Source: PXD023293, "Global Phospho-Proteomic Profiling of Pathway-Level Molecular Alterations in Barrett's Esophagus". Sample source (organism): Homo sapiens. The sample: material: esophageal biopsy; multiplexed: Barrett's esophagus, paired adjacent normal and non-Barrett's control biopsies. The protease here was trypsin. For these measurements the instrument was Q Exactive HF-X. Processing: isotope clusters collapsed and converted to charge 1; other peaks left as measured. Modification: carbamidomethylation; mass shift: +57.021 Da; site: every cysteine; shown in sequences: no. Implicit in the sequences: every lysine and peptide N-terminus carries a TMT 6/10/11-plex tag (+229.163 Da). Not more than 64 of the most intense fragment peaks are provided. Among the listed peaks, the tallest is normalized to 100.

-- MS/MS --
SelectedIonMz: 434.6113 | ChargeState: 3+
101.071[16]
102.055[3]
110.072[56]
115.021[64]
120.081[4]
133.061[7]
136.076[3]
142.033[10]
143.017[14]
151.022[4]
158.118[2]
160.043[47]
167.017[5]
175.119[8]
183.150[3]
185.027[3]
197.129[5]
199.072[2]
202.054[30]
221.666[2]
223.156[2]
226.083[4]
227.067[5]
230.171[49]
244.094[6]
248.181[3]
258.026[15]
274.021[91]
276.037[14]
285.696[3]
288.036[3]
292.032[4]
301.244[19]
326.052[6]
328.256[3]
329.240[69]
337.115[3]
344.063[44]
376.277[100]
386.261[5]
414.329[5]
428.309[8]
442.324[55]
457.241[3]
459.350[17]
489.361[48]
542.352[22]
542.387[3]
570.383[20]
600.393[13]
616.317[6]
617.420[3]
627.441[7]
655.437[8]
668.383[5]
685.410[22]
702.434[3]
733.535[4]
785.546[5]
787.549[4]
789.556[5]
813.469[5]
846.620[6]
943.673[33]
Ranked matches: {"VLQDQLK": "very high"}
Modified residues: only the fixed ones
Theoretical neutral mass: 1300.8120 Da
Precursor error: +0.0 ppm
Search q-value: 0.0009
Protein match: Golgi membrane protein 1 (GOLM1, Q8NBJ4)
Protein positions: 119-125
Species: Homo sapiens
Neutral mass: 1300.812 Da
Ion assignments:
101.071  Imm-Q
230.171  cleaved tag
301.244  a1
329.240  b1
376.277  y1
414.329  a2
442.324  b2
489.361  y2
542.387  a3
570.383  b3
600.393  y3-NH3
617.420  y3
668.383  b4-NH3
685.410  b4
813.469  b5